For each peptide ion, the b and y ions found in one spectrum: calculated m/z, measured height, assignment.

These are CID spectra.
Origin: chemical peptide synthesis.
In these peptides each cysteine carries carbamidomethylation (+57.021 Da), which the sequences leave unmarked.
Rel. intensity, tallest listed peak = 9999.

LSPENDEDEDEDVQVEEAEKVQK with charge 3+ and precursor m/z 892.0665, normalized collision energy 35
(945.434,3334) <y16++>
(1009.955,3334) <y17++>
(1067.469,1667) <y18++>
(1124.490,6668) <y19++>
(1189.012,1667) <y20++>
(1237.538,9999) <y21++>

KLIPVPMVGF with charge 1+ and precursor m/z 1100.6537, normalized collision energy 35
(322.176,300) <y3>
(355.270,400) <b3>
(452.323,200) <b4>
(453.217,100) <y4>
(550.269,9901) <y5>
(551.392,6601) <b5>
(648.444,100) <b6>
(649.338,200) <y6>
(746.391,9999) <y7>
(779.485,1700) <b7>
(859.475,2199) <y8>
(878.553,7099) <b8>
(935.575,4299) <b9>
(972.559,500) <y9>

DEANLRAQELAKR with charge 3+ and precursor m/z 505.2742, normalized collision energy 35
(175.119,500) <y1>
(244.171,400) <y4++>
(245.077,2199) <b2>
(303.214,300) <y2>
(316.114,400) <b3>
(350.175,100) <b6++>
(372.722,100) <y6++>
(374.251,1100) <y3>
(385.693,300) <b7++>
(408.240,400) <y7++>
(430.157,300) <b4>
(449.723,300) <b8++>
(486.291,4099) <y8++>
(487.335,2600) <y4>
(514.244,200) <b9++>
(543.241,3200) <b5>
(570.786,200) <b10++>
(599.854,6601) <y10++>
(606.304,200) <b11++>
(616.378,1000) <y5>
(635.373,9999) <y11++>
(670.352,200) <b12++>
(699.342,600) <b6>
(744.436,100) <y6>
(815.473,200) <y7>
(1027.480,200) <b9>

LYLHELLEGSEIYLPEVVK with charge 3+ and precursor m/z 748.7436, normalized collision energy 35
(246.181,200) <y2>
(277.155,200) <b2>
(342.718,200) <y6++>
(345.250,300) <y3>
(385.216,300) <b6++>
(390.239,300) <b3>
(424.250,300) <y7++>
(474.292,500) <y4>
(480.792,600) <y8++>
(506.279,200) <b8++>
(527.298,200) <b4>
(534.790,300) <b9++>
(545.313,200) <y9++>
(571.345,5497) <y5>
(578.306,700) <b10++>
(617.340,600) <y11++>
(642.827,4899) <b11++>
(656.340,500) <b5>
(681.861,900) <y12++>
(684.429,4299) <y6>
(699.369,6899) <b12++>
(738.403,400) <y13++>
(769.424,400) <b6>
(780.901,3601) <b13++>
(837.443,4299) <b14++>
(847.492,9999) <y7>
(859.467,400) <y15++>
(882.508,700) <b7>
(885.969,300) <b15++>
(927.996,400) <y16++>
(950.491,600) <b16++>
(960.576,2600) <y8>
(984.538,300) <y17++>
(1000.025,700) <b17++>
(1011.551,800) <b8>
(1049.559,1100) <b18++>
(1068.572,400) <b9>
(1089.619,300) <y9>
(1155.604,300) <b10>
(1284.647,1400) <b11>
(1397.731,200) <b12>

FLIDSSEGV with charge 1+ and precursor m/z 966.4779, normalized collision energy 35
(304.150,500) <y3>
(374.244,400) <b3>
(391.182,300) <y4>
(478.214,1000) <y5>
(489.271,1999) <b4>
(576.303,2800) <b5>
(593.241,2800) <y6>
(663.335,2400) <b6>
(706.325,3701) <y7>
(792.377,9999) <b7>
(819.409,100) <y8>
(849.399,8998) <b8>

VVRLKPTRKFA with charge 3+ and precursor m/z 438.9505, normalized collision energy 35
(199.144,714) <b2>
(237.123,952) <y2>
(298.716,1666) <b5++>
(347.242,1428) <b6++>
(355.245,1904) <b3>
(360.214,9999) <y6++>
(365.218,1190) <y3>
(397.766,1190) <b7++>
(424.261,3571) <y7++>
(468.329,1428) <b4>
(475.817,714) <b8++>
(480.803,476) <y8++>
(521.319,476) <y4>
(539.864,4284) <b9++>
(558.854,1904) <y9++>
(596.424,7382) <b5>
(608.388,2619) <y10++>
(613.398,2619) <b10++>
(622.367,6430) <y5>
(719.420,6430) <y6>

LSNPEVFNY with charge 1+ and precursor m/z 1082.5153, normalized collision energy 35
(412.219,100) <b4>
(443.193,200) <y3>
(541.262,700) <b5>
(542.261,800) <y4>
(640.330,4699) <b6>
(671.304,200) <y5>
(768.356,9999) <y6>
(787.398,4199) <b7>
(882.399,1800) <y7>
(901.441,5200) <b8>